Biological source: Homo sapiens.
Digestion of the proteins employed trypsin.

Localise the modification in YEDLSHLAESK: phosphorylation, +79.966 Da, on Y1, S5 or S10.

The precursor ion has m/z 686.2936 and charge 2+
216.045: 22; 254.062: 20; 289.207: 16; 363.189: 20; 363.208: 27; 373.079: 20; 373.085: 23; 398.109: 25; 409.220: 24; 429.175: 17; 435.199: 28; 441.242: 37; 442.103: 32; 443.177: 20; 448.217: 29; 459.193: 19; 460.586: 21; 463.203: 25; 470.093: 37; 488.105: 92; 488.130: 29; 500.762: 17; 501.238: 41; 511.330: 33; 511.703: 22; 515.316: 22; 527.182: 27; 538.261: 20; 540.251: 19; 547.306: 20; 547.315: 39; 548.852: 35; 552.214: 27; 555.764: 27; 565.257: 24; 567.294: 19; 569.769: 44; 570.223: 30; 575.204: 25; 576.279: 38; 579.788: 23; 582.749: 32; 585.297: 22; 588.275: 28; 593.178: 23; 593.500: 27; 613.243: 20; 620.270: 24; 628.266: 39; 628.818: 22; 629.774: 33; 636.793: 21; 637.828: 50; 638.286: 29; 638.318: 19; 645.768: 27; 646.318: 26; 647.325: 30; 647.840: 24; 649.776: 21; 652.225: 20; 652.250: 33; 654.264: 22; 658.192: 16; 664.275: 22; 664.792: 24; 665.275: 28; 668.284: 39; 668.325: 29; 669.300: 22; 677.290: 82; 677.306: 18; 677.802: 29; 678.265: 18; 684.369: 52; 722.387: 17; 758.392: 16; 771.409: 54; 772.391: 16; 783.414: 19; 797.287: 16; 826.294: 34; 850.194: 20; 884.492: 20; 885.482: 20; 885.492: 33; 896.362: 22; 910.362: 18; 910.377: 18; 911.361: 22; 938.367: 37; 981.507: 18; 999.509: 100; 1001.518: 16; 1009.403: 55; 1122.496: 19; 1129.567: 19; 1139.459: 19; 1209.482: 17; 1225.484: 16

Y1 carries the modification: Y[Phospho]EDLSHLAESK. For b3 at 488.105, y7 at 771.409 and y9 at 999.509, Y1 gives a match and placement on S5 gives none. Checked against b3 at 488.105, y9 at 999.509 and b8 at 1009.403: Y1 fits, no fit for S10.

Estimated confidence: 99%
Assigned peaks: a1 at 216.045; y3 at 363.189; b2 at 373.079; int SHLA at 409.220; b3-H2O at 470.093; b3 at 488.105; y5 at 547.306; b10 2+ at 613.243; precursor-H2O 2+ at 677.290; y6 at 684.369; y7 at 771.409; y8 at 884.492; a7 at 910.377; b7 at 938.367; y9-H2O at 981.507; y9 at 999.509; b8 at 1009.403; b10 at 1225.484